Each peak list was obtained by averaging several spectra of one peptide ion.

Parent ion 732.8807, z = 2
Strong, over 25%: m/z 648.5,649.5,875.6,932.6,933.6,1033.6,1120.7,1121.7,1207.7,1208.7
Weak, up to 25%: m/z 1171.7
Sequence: N[Deamidated]AASSTGNITLSVTK
Reliability: fairly high
Molecular formula: C60H105N17O25
Explained peaks:
648.5 → y6
649.5 → y6 iso1
875.6 → y8
932.6 → y9
933.6 → y9 iso1
1033.6 → y10
1120.7 → y11
1121.7 → y11 iso1
1207.7 → y12
1208.7 → y12 iso1

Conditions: The analysed material came from Zea mays. Fragmentation by HCD. Expect fragment mass errors of up to 0.5 m/z.